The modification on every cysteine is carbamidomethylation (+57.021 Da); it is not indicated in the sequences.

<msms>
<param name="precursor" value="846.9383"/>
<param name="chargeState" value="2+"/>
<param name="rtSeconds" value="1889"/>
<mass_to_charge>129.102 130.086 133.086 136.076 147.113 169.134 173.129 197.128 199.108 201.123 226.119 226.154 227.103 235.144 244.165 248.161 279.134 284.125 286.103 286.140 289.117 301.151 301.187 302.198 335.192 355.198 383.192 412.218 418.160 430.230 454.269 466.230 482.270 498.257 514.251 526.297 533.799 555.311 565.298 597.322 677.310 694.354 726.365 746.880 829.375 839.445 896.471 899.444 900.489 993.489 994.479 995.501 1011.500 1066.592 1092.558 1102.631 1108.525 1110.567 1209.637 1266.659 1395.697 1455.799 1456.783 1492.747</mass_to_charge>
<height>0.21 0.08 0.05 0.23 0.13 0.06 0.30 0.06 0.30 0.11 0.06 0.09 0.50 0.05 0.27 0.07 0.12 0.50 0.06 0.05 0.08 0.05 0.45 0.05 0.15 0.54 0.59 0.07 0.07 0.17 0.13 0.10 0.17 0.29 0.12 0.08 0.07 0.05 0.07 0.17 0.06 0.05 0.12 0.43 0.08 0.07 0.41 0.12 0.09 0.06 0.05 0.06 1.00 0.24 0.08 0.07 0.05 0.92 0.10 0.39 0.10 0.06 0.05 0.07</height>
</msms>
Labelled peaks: y_1-H2O 129.102, y_1-NH3 130.086, immonium Y 136.076, y_1 147.113, a_2 173.129, PE-CO internal 199.108, b_2 201.123, PE internal 227.103, y_2 248.161, PEG internal 284.125, EGV internal 286.140, y_3 335.192, PEGV internal 383.192, b_5-H2O 466.230, y_4 498.257, b_6-H2O 565.298, y_5 597.322, y_6 726.365, y_14++ 746.880, y_7 839.445, y_8 896.471, y_9-H2O 993.489, y_9-NH3 994.479, y_9 1011.500, y_10-H2O 1092.558, y_10 1110.567, y_11 1209.637, y_12 1266.659, y_13 1395.697, y_14 1492.747
Leading candidate: SLPEGVVN(+0.98)GIEVYSTK
Match probability: 99%
Modified residues: deamidation on N8
Calculated monoisotopic mass: 1691.8618 Da
Mass error: +0.2 ppm
Intensity explained: 67%
Measured neutral mass: 1691.862 Da
Stretches of unproven order: S1-L2

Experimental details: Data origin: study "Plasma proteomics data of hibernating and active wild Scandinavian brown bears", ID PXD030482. Taxonomy: Ursus arctos arctos. The sample: material: blood plasma (EDTA); extract: 50K MWCO filter permeate. The protein sample was treated with trypsin for digestion. The instrument in this experiment was Q Exactive HF; ions were fragmented by HCD.